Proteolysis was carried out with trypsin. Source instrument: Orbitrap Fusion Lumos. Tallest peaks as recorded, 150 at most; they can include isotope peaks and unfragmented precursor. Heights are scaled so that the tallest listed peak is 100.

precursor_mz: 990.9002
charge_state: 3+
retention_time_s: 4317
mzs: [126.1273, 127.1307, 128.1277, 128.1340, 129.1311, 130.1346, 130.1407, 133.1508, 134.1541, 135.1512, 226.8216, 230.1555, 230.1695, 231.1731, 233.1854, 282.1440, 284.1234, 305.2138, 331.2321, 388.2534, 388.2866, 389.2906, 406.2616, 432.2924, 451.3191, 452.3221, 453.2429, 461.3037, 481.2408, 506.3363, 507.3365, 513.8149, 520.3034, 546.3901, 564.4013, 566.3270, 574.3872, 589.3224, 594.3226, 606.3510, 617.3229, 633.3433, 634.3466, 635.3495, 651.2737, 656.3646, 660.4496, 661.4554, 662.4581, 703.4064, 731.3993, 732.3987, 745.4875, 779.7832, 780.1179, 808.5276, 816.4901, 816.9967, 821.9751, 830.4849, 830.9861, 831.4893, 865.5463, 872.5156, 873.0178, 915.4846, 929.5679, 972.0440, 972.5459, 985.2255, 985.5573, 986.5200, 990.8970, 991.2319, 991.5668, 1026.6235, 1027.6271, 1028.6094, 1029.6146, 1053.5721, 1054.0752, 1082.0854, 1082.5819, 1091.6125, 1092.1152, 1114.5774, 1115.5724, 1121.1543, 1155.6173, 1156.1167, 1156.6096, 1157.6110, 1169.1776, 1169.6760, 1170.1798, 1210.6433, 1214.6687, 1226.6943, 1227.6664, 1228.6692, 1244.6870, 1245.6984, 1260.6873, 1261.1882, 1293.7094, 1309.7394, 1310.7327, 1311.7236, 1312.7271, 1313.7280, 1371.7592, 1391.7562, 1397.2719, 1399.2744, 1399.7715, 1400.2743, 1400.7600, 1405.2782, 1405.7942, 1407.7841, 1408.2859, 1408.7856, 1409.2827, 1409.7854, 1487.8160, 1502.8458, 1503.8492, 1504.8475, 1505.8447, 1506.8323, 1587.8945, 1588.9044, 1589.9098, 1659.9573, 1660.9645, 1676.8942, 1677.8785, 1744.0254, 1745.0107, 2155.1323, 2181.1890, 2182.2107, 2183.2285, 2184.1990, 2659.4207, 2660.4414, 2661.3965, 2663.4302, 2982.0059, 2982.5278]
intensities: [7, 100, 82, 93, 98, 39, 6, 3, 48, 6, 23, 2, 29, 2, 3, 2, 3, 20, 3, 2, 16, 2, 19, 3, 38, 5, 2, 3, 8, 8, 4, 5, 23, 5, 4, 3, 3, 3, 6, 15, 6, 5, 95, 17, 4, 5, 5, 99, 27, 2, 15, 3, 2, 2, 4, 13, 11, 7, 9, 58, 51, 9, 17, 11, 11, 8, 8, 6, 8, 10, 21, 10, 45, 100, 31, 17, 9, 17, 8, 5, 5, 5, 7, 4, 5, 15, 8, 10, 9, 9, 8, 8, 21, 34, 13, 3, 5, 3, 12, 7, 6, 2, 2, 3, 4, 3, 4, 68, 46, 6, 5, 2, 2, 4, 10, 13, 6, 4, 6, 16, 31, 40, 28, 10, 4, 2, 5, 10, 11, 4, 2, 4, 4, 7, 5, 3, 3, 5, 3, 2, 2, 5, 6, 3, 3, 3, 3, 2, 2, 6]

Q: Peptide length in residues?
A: The peptide is 19 residues long.

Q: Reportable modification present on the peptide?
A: Yes, as follows: a TMTpro tag on the N-terminus, a TMTpro tag on K10 and a TMTpro tag on K19.

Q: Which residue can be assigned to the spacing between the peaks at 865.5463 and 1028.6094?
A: Taking the difference yields 163.0631, in agreement with tyrosine (Y), residue mass 163.0633.

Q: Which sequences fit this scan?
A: (+304.21)-TNNPPSAQIK(+304.21)PGEYGFPLK(+304.21) (99%)

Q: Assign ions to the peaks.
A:
| m/z | ion |
|---|---|
| 126.1273 | reporter ion |
| 127.1307 | reporter ion |
| 128.1277 | reporter ion |
| 128.1340 | reporter ion |
| 129.1311 | reporter ion |
| 130.1346 | reporter ion |
| 130.1407 | reporter ion |
| 133.1508 | reporter ion |
| 134.1541 | reporter ion |
| 135.1512 | reporter ion |
| 282.1440 | internal PPS |
| 284.1234 | internal PGE |
| 305.2138 | intact tag |
| 331.2321 | y(3)^2+ |
| 406.2616 | b(1) |
| 451.3191 | y(1) |
| 452.3221 | y(1) isotope |
| 481.2408 | internal PPSAQ |
| 520.3034 | b(2) |
| 546.3901 | y(2)-H2O |
| 564.4013 | y(2) |
| 594.3226 | internal PPSAQI |
| 606.3510 | a(3) |
| 617.3229 | b(3)-NH3 |
| 634.3466 | b(3) |
| 635.3495 | b(3) isotope |
| 651.2737 | internal PGEYGF |
| 656.3646 | y(9)^2+ |
| 661.4554 | y(3) |
| 662.4581 | y(3) isotope |
| 703.4064 | a(4) |
| 731.3993 | b(4) |
| 732.3987 | b(4) isotope |
| 745.4875 | internal AQIK(+304.21) |
| 779.7832 | y(16)^3+ |
| 780.1179 | y(16)^3+ isotope |
| 808.5276 | y(4) |
| 821.9751 | b(10)-NH3^2+ |
| 830.4849 | b(10)^2+ |
| 830.9861 | b(10)^2+ isotope |
| 831.4893 | b(10)^2+ 2nd isotope |
| 865.5463 | y(5) |
| 872.5156 | y(10)^2+ |
| 873.0178 | y(10)^2+ isotope |
| 915.4846 | b(6) |
| 929.5679 | internal PSAQIK(+304.21) |
| 972.0440 | b(13)^2+ |
| 972.5459 | b(13)^2+ isotope |
| 985.2255 | prec-NH3^3+ |
| 985.5573 | prec-NH3^3+ isotope |
| 986.5200 | b(7) |
| 990.8970 | prec^3+ |
| 991.2319 | prec^3+ isotope |
| 991.5668 | prec^3+ 2nd isotope |
| 1028.6094 | y(6) |
| 1029.6146 | y(6) isotope |
| 1053.5721 | b(14)^2+ |
| 1054.0752 | b(14)^2+ isotope |
| 1082.0854 | b(15)^2+ |
| 1082.5819 | b(15)^2+ isotope |
| 1114.5774 | b(8) |
| 1115.5724 | b(8) isotope |
| 1155.6173 | b(16)^2+ |
| 1156.1167 | b(16)^2+ isotope |
| 1156.6096 | b(16)^2+ 2nd isotope |
| 1169.1776 | y(16)^2+ |
| 1169.6760 | y(16)^2+ isotope |
| 1170.1798 | y(16)^2+ 2nd isotope |
| 1210.6433 | b(9)-NH3 |
| 1214.6687 | y(8) |
| 1227.6664 | b(9) |
| 1228.6692 | b(9) isotope |
| 1260.6873 | b(18)^2+ |
| 1261.1882 | b(18)^2+ isotope |
| 1293.7094 | y(9)-H2O |
| 1311.7236 | y(9) |
| 1312.7271 | y(9) isotope |
| 1313.7280 | y(9) 2nd isotope |
| 1659.9573 | b(10) |
| 1660.9645 | b(10) isotope |
| 1744.0254 | y(10) |